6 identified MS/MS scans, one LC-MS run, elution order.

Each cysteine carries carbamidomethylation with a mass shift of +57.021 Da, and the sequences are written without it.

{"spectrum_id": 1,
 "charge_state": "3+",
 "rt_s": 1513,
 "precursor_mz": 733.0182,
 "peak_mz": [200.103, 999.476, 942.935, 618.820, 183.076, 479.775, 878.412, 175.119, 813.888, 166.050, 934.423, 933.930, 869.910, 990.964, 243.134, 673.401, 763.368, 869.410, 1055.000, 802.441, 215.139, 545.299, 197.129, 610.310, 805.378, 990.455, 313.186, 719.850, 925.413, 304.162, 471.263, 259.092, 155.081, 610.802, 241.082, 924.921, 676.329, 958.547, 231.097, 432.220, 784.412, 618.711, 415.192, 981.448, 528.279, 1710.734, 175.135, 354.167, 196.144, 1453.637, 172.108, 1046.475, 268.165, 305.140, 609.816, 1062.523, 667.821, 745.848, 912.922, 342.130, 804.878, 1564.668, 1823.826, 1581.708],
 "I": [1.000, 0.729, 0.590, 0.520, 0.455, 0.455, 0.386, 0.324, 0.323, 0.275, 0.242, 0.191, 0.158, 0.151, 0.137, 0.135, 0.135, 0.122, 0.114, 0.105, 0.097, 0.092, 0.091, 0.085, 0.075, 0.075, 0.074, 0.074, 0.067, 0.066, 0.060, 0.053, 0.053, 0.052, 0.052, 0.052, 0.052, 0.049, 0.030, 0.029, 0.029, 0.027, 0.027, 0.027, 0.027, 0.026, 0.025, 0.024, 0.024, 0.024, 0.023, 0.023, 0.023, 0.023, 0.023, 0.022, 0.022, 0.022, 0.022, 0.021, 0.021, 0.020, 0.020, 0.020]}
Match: AQIEETSSDYDREKLQER
Match probability: 99%
Modified residues: none
Matched intensity: 87%
Bond coverage: 15 of 17
Neutral mass: 2196.033 Da
Order not fixed by the main ion series: A1-Q2, Y10-D11
Fragment assignments: a2 172.108 | y1 175.119 | b2-NH3 183.076 | b2 200.103 | IE-CO internal 215.139 | ET internal 231.097 | EE-H2O internal 241.082 | IE internal 243.134 | EE internal 259.092 | y2 304.162 | b3 313.186 | y3-NH3 415.192 | y3 432.220 | y7-NH3++ 471.263 | y7++ 479.775 | y4-NH3 528.279 | y4 545.299 | y9-H2O++ 609.816 | y9-NH3++ 610.310 | y9++ 618.820 | y10-NH3++ 667.821 | y5 673.401 | y10++ 676.329 | y11++ 719.850 | y12++ 763.368 | y6 802.441 | y13-H2O++ 804.878 | y13-NH3++ 805.378 | y13++ 813.888 | y14-H2O++ 869.410 | y14-H2O++ isotope 869.910 | y14++ 878.412 | y15-H2O++ 933.930 | y15-NH3++ 934.423 | y15++ 942.935 | y7 958.547 | y16-NH3++ 990.964 | y16++ 999.476 | y17-NH3++ 1055.000

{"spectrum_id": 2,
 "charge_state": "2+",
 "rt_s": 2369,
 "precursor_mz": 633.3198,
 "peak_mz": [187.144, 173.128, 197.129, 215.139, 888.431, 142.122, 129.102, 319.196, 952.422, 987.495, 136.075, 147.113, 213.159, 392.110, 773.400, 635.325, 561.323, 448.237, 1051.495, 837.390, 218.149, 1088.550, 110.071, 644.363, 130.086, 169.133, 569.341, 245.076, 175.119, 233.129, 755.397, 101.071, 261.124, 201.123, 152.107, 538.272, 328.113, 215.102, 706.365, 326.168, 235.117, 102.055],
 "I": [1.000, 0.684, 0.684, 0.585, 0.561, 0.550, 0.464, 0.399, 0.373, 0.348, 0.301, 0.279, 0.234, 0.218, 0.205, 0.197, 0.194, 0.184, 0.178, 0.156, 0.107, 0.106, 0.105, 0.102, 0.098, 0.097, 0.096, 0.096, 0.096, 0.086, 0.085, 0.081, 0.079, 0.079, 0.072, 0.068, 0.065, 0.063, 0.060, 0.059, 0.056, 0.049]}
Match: ITVDEM[Oxidation]LETAK
Match probability: 99%
Modified residues: oxidation on M6
Matched intensity: 69%
Bond coverage: 8 of 10
Neutral mass: 1264.625 Da
Order not fixed by the main ion series: I1-T2, E5-M6
Fragment assignments: Imm-E 102.055 | y1-H2O 129.102 | y1-NH3 130.086 | y1 147.113 | a2 187.144 | b2-H2O 197.129 | y2-NH3 201.123 | VD internal 215.102 | b2 215.139 | y2 218.149 | M[Oxidation]L-CO internal 233.129 | DE internal 245.076 | M[Oxidation]L internal 261.124 | y3 319.196 | DEM[Oxidation] internal 392.110 | y4 448.237 | y5 561.323 | y6-CH4SO 644.363 | y7-CH4SO 773.400 | y7 837.390 | y8-CH4SO 888.431 | y8 952.422 | y9-CH4SO 987.495 | y9 1051.495

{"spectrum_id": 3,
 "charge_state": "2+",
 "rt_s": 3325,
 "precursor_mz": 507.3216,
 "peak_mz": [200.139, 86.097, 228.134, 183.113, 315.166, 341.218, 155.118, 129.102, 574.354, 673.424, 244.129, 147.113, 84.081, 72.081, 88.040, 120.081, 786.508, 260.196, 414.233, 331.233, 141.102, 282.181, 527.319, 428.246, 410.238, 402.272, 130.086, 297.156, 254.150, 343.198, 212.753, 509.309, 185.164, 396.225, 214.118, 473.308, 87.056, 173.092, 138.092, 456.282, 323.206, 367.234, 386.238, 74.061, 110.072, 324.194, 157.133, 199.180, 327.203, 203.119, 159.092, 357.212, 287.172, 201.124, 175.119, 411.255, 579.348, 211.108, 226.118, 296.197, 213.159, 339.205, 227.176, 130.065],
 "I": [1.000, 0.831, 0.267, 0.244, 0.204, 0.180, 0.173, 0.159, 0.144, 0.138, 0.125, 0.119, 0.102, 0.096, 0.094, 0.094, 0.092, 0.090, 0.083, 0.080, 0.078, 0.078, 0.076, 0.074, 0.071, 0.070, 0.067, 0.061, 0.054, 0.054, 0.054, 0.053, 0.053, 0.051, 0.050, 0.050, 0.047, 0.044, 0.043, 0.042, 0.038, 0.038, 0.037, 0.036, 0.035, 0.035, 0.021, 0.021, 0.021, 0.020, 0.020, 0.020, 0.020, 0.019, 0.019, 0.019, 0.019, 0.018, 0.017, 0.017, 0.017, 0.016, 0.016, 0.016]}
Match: NLLVTAAAIK
Match probability: 99%
Modified residues: none
Matched intensity: 76%
Bond coverage: 8 of 9
Neutral mass: 1012.629 Da
Order not fixed by the main ion series: N1-L2
Fragment assignments: Imm-V 72.081 | Imm-T 74.061 | Imm-K-NH3 84.081 | Imm-L/I 86.097 | a1 87.056 | y1-H2O 129.102 | y1-NH3 130.086 | y1 147.113 | TA internal 173.092 | VT-H2O internal 183.113 | LV-CO internal 185.164 | LL-CO internal 199.180 | a2 200.139 | VT internal 201.124 | b2-NH3 211.108 | LV internal 213.159 | AAA internal 214.118 | TAA-H2O internal 226.118 | LL internal 227.176 | b2 228.134 | TAA internal 244.129 | y2 260.196 | TAAA internal 315.166 | b3-H2O 323.206 | b3-NH3 324.194 | AAAI internal 327.203 | y3 331.233 | b3 341.218 | VTAA internal 343.198 | y4 402.272 | y5-NH3 456.282 | y5 473.308 | y6 574.354 | y7 673.424 | y8 786.508

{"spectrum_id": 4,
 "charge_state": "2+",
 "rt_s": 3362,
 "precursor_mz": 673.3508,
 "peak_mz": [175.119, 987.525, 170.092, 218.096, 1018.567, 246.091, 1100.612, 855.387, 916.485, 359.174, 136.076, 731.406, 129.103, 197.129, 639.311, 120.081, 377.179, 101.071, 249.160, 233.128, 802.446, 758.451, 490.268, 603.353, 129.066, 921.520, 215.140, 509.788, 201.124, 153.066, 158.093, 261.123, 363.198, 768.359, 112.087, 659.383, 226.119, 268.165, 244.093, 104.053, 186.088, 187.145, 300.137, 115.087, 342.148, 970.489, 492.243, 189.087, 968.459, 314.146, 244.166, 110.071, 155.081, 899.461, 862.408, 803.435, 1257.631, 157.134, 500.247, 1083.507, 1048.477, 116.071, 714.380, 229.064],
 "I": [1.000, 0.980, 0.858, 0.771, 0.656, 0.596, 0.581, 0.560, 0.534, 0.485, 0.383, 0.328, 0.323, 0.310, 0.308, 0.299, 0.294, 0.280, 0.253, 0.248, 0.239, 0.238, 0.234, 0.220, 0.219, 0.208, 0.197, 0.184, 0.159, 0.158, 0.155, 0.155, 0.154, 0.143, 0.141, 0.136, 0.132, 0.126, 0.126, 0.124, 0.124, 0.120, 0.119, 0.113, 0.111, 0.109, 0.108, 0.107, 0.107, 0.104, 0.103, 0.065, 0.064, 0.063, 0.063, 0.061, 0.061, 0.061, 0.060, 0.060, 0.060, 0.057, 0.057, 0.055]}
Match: NMLANAQLISDR
Match probability: 99%
Modified residues: none
Matched intensity: 50%
Bond coverage: 9 of 11
Neutral mass: 1344.687 Da
Order not fixed by the main ion series: N1-M2, S10-D11
Fragment assignments: Imm-Q 101.071 | Imm-M 104.053 | Imm-R-NH3 112.087 | y1-NH3 158.093 | y1 175.119 | AN internal 186.088 | IS internal 201.124 | a2 218.096 | b2-NH3 229.064 | b2 246.091 | NAQ internal 314.146 | b3-NH3 342.148 | b3 359.174 | y3 377.179 | y4 490.268 | y5 603.353 | y6-NH3 714.380 | y6 731.406 | y7 802.446 | y8-NH3 899.461 | y8 916.485 | y9-NH3 970.489 | y9 987.525 | y10 1100.612

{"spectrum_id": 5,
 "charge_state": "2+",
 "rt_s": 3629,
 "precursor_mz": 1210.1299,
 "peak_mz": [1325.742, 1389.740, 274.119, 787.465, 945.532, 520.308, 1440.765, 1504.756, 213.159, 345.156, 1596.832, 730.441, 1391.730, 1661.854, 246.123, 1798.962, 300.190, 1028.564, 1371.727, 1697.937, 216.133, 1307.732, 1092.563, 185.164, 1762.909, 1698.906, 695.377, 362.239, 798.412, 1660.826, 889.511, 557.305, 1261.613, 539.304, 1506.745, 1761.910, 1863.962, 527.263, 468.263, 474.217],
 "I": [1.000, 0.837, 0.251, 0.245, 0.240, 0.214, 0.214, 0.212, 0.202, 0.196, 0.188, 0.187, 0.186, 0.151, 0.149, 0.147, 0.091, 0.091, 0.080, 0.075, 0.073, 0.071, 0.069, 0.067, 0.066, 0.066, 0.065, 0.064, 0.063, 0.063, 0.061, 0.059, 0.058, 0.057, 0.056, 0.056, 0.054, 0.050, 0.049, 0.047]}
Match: IVSWATTGVDPSIM[Oxidation]GTGPISASKK
Match probability: 99%
Modified residues: oxidation on M14
Matched intensity: 80%
Bond coverage: 13 of 23
Neutral mass: 2418.245 Da
Order not fixed by the main ion series: I1-V2, W4-A5, G8-V9, P11-I13, G15-T16, P18-I19, S20-A21, S22-K24
Fragment assignments: a2 185.164 | b2 213.159 | SK internal 216.133 | SW-CO internal 246.123 | SW internal 274.119 | b3 300.190 | SWA internal 345.156 | y3 362.239 | b4-H2O 468.263 | y5 520.308 | b5-H2O 539.304 | b5 557.305 | y14++ 695.377 | y7 730.441 | y8 787.465 | b8-H2O 798.412 | y10 945.532 | y11-CH4SO 1028.564 | y11 1092.563 | y14-CH4SO 1325.742 | y14-H2O 1371.727 | y14 1389.740 | y15-CH4SO 1440.765 | y15 1504.756 | y17 1660.826 | y18 1761.910 | y18 isotope 1762.909

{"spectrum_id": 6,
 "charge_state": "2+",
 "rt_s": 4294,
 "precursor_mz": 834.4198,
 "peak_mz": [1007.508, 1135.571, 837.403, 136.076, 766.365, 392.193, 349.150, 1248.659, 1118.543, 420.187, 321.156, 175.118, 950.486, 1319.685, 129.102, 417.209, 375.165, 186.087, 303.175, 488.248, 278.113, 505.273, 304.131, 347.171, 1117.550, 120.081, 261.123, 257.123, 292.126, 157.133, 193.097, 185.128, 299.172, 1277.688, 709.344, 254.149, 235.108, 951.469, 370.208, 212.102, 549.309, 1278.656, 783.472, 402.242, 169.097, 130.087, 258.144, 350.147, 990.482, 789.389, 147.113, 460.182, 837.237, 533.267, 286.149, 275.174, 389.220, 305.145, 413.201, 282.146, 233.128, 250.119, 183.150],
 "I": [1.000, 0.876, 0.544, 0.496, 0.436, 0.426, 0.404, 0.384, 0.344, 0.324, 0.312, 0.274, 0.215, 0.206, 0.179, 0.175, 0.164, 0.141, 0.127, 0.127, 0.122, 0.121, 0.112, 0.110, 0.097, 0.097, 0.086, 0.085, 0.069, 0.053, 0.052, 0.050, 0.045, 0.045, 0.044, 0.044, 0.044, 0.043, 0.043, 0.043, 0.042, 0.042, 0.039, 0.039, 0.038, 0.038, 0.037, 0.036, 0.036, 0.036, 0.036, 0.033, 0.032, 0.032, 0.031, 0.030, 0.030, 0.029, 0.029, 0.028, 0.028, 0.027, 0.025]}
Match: AGGYAIQGLAGCFVQR
Match probability: 99%
Modified residues: only the fixed ones
Matched intensity: 79%
Bond coverage: 13 of 15
Neutral mass: 1666.825 Da
Order not fixed by the main ion series: A1-G3
Fragment assignments: Imm-F 120.081 | Imm-Y 136.076 | AI-CO internal 157.133 | y1 175.118 | AI internal 185.128 | b3 186.087 | YA internal 235.108 | GGY internal 278.113 | y2-NH3 286.149 | GYA internal 292.126 | IQG internal 299.172 | y2 303.175 | a4 321.156 | b4 349.150 | AIQG internal 370.208 | a5 392.193 | y3 402.242 | b5 420.187 | a6 505.273 | b6 533.267 | y4 549.309 | y5 709.344 | y6 766.365 | y7 837.403 | y8 950.486 | y9-NH3 990.482 | y9 1007.508 | y10-NH3 1118.543 | y10 1135.571 | y11 1248.659 | y12 1319.685

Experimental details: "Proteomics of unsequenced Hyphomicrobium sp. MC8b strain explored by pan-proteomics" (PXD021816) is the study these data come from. Species: Hyphomicrobium sp. MC8b. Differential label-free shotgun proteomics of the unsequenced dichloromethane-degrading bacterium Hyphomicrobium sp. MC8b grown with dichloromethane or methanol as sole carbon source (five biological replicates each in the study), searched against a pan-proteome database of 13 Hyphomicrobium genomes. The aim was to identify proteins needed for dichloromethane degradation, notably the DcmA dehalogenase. The proteins underwent trypsin digestion. Measurements were performed with Q Exactive HF as the instrument.